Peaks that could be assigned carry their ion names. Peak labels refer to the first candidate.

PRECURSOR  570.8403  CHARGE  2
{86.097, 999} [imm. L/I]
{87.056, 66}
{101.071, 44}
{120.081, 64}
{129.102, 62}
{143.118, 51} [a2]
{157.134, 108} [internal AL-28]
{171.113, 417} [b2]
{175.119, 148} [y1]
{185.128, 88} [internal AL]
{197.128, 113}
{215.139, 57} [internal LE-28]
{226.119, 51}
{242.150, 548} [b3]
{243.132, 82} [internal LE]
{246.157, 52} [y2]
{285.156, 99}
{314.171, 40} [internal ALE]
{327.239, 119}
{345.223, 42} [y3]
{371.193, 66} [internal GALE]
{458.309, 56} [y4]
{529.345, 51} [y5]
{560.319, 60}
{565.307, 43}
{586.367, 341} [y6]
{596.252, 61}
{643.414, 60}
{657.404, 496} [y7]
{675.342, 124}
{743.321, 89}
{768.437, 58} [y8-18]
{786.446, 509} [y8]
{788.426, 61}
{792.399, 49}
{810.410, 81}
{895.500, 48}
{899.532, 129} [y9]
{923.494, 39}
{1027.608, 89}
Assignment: LGALEAGALVAR
Confidence: 0.99
Modifications: none
Chemical formula: C50H89N15O15
Error: -0.2 ppm
Intensity explained: 75%
Measured neutral mass: 1139.666 Da
Order not shown by the fragments: L1-G2

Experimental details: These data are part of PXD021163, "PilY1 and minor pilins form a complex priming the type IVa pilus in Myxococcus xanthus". Taxonomy: Myxococcus xanthus DK 1622. Sample conditions: strain: DK1622 derivative. Digestion protease: trypsin. MS used: Q Exactive.